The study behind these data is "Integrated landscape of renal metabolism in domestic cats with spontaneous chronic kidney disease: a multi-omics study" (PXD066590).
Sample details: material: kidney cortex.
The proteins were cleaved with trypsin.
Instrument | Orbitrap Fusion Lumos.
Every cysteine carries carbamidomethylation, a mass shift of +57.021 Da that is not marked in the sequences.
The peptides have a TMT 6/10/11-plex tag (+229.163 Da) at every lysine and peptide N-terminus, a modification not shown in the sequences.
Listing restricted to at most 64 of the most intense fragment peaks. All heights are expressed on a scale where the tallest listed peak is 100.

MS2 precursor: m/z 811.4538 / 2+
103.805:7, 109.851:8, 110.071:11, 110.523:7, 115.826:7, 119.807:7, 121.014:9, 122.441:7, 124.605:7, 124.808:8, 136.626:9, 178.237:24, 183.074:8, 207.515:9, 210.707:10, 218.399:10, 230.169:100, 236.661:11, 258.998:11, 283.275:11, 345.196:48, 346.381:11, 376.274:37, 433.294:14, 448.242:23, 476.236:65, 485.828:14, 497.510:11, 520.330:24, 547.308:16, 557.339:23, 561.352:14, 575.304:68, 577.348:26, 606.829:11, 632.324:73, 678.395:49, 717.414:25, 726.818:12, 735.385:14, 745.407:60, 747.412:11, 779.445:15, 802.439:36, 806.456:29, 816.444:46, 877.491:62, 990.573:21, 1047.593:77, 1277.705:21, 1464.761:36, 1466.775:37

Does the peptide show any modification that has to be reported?
No modifications to list.

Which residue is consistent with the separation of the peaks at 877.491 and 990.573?
Gap of 113.082 observed, consistent with residue mass 113.084 for leucine or isoleucine (L/I).

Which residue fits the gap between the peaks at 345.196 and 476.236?
Observed difference: 131.040. Matching residue: methionine (M). Residue mass: 131.040.

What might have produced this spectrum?
1) DMVGIAQTGSGK	0.99

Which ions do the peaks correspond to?
y1 = 376.27, y2 = 433.29, y3 = 520.33, y4 = 577.35, y5 = 678.40, y6 = 806.46, y7 = 877.49, y8 = 990.57, y9 = 1047.59, y11 = 1277.71, b1 = 345.20, b2 = 476.24, b3 = 575.30, b4 = 632.32, b5 = 745.41, b6 = 816.44, a2 = 448.24, a3 = 547.31, a5 = 717.41, parent-18(2+) = 802.44, tag ion = 230.17

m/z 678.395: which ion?
m/z 678.395 corresponds to y5, i.e. the last 5 residues (TGSGK), charge 1+.

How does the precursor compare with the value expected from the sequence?
Calculated m/z 811.4528 implies an error of +1.2 ppm.

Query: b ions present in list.
b1, b2, b3, b4, b5 and b6.